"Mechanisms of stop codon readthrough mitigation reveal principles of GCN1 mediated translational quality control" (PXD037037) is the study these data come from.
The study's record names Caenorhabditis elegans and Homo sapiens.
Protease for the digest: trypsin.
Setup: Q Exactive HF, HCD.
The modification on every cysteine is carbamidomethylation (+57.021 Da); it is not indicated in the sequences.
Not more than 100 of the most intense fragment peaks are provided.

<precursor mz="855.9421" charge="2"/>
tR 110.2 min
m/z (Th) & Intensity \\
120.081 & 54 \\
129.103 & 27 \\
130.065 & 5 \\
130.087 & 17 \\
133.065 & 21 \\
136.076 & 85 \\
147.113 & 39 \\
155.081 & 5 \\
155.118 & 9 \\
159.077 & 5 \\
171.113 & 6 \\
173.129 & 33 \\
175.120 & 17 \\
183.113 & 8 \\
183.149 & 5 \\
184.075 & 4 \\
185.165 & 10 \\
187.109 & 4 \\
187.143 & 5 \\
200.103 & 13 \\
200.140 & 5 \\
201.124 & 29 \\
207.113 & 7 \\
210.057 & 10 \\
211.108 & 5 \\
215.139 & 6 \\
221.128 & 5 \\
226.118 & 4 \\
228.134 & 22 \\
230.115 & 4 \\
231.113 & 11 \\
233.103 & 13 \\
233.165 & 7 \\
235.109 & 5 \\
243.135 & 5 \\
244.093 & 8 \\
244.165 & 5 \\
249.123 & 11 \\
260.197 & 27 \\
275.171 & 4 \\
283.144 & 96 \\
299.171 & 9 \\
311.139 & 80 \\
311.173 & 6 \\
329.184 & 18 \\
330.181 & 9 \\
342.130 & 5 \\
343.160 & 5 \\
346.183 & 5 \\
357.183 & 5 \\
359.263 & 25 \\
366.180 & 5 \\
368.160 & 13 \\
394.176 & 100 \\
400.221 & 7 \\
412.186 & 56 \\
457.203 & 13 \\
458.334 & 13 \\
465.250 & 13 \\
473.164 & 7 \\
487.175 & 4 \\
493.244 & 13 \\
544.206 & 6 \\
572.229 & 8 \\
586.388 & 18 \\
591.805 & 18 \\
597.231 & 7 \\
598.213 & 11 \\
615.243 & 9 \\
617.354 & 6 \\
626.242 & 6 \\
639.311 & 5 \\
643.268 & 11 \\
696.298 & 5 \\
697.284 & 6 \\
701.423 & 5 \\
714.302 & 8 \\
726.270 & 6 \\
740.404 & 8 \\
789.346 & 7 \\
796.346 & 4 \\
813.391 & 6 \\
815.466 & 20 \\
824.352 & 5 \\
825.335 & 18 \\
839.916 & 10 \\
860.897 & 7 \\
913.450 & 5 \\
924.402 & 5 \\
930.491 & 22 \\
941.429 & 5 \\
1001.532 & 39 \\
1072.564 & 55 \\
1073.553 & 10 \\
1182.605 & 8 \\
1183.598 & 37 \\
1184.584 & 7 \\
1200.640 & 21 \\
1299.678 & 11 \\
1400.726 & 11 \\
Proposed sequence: YFTVQAADNDQVVLK
ID confidence: 99%
Modified residues: none
Formula: C77H119N19O25
Monoisotopic mass: 1709.8625 Da
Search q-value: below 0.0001
Protein's organism: Caenorhabditis elegans
Neutral mass: 1709.870 Da
Order not fixed by the main ion series: Y1-F2
Peak annotations:
m/z 120.081: imm(F)
m/z 129.103: y1-H2O+
m/z 130.087: y1-NH3+
m/z 136.076: imm(Y)
m/z 147.113: y1+
m/z 173.129: int TV-CO
m/z 183.113: int TV-H2O
m/z 200.103: int QA
m/z 200.140: int VQ-CO
m/z 201.124: int TV
m/z 221.128: int FT-CO
m/z 228.134: int VQ
m/z 231.113: int FT-H2O
m/z 244.093: int DQ
m/z 249.123: int FT
m/z 260.197: y2+
m/z 283.144: a2+
m/z 299.171: int VQA
m/z 311.139: b2+
m/z 311.173: int TVQ-H2O
m/z 329.184: int TVQ
m/z 343.160: int DQV
m/z 359.263: y3+
m/z 394.176: b3-H2O+
m/z 400.221: int TVQA
m/z 412.186: b3+
m/z 457.203: int NDQV
m/z 458.334: y4+
m/z 473.164: int DNDQ
m/z 493.244: b4-H2O+
m/z 586.388: y5+
m/z 591.805: y11-H2O++
m/z 639.311: b5+
m/z 701.423: y6+
m/z 815.466: y7+
m/z 913.450: y8-NH3+
m/z 930.491: y8+
m/z 1001.532: y9+
m/z 1072.564: y10+
m/z 1182.605: y11-H2O+
m/z 1183.598: y11-NH3+
m/z 1200.640: y11+
m/z 1299.678: y12+
m/z 1400.726: y13+